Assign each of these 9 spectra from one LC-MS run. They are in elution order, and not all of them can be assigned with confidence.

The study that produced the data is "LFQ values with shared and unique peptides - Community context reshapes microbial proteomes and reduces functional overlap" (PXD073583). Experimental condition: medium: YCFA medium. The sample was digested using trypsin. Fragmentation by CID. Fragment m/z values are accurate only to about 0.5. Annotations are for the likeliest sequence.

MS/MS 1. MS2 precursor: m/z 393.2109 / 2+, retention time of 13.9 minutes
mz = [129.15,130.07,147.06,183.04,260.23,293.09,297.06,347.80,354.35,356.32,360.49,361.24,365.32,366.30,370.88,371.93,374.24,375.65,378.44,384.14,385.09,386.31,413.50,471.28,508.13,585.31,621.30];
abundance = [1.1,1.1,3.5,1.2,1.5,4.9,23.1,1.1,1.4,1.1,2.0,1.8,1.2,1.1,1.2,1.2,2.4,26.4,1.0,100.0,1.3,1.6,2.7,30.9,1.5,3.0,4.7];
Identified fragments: 384.14 = precursor-18^2, 471.28 = y4, 297.06 = b3-18, 293.09 = y5^2, 621.30 = b6-18, 147.06 = y1, 585.31 = y5, 374.24 = y3
Hits:
1. EANPNIK, 95%

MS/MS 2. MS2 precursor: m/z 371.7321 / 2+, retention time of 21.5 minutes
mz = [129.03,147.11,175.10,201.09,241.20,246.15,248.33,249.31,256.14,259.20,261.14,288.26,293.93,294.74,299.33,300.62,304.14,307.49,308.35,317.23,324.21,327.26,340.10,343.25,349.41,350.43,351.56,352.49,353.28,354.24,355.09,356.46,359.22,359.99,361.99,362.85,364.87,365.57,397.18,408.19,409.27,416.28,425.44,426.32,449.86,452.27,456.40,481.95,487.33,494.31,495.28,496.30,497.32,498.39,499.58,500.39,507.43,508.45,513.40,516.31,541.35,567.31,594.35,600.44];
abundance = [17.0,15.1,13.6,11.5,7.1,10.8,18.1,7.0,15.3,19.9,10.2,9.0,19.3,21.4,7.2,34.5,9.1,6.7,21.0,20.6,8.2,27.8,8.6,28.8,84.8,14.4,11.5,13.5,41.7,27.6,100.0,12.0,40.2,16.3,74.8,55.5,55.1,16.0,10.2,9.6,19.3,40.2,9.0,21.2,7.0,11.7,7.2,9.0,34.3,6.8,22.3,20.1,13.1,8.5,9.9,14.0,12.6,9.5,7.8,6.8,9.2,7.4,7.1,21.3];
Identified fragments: 416.28 = y4, 300.62 = y6^2, 487.33 = y5, 327.26 = b4, 600.44 = y6, 426.32 = b5, 317.23 = y3, 256.14 = b3, 175.10 = y1, 246.15 = y2
Hits:
1. AALAVAAR, 90%
Species: Butyrivibrio fibrisolvens

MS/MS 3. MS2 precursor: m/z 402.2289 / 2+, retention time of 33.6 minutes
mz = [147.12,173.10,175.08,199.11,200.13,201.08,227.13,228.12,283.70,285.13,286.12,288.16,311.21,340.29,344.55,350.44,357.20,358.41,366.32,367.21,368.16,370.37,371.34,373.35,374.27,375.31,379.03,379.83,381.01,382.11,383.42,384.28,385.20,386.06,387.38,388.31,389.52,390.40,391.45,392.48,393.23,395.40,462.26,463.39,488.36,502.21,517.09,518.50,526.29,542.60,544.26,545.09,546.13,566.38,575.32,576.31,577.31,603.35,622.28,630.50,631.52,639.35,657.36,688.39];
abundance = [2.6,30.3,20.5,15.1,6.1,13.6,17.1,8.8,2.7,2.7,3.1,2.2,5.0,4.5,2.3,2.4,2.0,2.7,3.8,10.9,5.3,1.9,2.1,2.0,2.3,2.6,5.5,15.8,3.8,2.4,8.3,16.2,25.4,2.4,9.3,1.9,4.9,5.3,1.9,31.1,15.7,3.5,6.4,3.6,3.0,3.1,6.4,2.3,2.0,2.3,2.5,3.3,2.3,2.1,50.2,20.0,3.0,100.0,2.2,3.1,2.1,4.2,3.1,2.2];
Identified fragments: no assignments
Hits: unassigned

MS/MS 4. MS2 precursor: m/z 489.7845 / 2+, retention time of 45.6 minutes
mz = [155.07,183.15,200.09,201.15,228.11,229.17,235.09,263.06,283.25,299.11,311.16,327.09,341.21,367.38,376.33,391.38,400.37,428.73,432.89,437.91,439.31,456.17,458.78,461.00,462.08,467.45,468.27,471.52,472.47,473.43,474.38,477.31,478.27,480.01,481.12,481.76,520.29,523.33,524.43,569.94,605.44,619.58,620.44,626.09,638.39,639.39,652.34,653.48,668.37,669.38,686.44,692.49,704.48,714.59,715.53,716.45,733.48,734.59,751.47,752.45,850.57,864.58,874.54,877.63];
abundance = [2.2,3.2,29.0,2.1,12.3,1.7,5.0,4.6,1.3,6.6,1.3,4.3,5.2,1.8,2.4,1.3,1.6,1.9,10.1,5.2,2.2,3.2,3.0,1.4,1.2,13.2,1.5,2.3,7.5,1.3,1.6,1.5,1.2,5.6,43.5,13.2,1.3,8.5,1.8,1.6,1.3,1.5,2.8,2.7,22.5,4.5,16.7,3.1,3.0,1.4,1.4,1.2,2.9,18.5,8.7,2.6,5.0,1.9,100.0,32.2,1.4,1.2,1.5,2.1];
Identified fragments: 751.47 = y6, 481.12 = precursor-18^2, 752.45 = y6 isotope, 200.09 = a2, 638.39 = y5, 481.76 = precursor-17^2, 228.11 = b2, 523.33 = y4, 341.21 = b3, 733.48 = y6-18, 639.39 = y5 isotope, 456.17 = b4, 704.48 = b6, 620.44 = y5-18, 376.33 = y6^2, 439.31 = b4-17, 734.59 = y6-18 isotope, 524.43 = y4 isotope
Hits:
1. INIDTFKK, 85%
Species: Faecalibacterium prausnitzii

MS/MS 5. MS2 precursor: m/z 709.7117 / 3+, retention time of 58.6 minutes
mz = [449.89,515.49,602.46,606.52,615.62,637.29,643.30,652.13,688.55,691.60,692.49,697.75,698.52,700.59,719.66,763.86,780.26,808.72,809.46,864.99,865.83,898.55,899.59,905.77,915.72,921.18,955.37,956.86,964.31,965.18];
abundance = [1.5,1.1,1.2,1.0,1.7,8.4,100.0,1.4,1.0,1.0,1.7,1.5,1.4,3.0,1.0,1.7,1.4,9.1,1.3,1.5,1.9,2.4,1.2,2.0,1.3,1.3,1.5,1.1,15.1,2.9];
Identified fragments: 643.30 = y18^3, 964.31 = y18^2, 808.72 = y15^2, 637.29 = y18-18^3, 898.55 = y9, 899.59 = y9 isotope
Hits:
1. SLPTLGFTHFQPAQPTTVGK, 90%
Species: Butyrivibrio fibrisolvens

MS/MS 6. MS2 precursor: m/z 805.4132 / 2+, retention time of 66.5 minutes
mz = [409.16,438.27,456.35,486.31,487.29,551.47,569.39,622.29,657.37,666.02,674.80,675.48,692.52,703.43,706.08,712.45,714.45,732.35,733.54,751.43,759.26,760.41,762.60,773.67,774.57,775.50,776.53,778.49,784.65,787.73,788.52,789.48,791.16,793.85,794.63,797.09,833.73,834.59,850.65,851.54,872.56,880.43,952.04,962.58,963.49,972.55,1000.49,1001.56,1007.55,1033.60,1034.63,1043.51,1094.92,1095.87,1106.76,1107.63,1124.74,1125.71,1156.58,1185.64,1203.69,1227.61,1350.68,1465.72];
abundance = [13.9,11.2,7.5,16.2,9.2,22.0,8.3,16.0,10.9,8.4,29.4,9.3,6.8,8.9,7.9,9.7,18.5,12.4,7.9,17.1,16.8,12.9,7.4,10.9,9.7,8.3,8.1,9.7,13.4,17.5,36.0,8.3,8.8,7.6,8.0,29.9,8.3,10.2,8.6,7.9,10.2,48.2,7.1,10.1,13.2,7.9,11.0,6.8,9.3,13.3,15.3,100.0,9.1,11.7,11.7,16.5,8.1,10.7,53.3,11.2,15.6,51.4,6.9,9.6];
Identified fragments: no assignments
Hits: not identified

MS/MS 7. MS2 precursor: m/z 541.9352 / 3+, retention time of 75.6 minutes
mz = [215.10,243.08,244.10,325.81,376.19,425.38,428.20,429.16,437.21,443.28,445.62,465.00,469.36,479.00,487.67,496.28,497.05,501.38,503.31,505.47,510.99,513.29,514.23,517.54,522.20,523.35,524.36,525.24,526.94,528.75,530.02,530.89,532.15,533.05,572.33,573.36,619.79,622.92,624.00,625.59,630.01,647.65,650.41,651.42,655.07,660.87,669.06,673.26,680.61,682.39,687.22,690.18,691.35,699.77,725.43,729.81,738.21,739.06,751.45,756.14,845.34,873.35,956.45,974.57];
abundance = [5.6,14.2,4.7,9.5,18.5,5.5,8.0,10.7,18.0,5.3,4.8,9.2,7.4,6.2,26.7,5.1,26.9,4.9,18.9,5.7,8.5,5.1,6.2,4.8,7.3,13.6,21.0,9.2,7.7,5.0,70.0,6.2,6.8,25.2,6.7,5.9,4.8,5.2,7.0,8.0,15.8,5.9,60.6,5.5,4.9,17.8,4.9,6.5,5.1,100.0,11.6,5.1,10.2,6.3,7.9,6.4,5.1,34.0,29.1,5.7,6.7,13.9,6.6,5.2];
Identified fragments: no assignments
Hits: no confident match

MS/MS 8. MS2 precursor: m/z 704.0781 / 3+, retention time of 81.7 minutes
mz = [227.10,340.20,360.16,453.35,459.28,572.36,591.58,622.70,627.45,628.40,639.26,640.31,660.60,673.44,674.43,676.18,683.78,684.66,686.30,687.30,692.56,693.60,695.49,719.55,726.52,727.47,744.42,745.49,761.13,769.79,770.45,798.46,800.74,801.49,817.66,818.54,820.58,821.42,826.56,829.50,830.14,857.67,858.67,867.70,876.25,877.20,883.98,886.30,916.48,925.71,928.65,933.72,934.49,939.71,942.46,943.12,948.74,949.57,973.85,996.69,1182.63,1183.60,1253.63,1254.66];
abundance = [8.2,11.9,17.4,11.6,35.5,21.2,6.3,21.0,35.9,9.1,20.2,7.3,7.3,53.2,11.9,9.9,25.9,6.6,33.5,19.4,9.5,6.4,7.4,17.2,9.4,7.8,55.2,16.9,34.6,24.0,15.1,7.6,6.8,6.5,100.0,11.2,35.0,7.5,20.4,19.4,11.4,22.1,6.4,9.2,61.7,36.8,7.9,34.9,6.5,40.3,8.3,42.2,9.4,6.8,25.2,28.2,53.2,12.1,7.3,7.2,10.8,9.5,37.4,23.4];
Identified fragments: no assignments
Hits: unknown

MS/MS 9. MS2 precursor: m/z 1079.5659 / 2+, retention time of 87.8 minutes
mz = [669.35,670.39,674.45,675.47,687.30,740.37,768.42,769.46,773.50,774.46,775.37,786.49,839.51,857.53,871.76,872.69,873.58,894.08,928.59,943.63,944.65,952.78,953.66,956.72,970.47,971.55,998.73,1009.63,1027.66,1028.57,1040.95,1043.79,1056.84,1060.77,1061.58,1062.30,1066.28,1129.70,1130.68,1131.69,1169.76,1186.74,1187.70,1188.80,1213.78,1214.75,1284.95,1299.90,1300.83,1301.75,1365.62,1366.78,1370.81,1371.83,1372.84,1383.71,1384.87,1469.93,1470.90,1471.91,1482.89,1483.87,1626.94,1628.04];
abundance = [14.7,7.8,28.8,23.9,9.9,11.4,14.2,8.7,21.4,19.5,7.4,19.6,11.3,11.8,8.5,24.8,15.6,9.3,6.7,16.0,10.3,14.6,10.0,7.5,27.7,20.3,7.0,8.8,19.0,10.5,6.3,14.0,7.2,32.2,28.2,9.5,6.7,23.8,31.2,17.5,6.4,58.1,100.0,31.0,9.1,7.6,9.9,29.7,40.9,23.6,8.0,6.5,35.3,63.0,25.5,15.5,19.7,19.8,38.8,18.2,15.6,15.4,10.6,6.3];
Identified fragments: no assignments
Hits: unassigned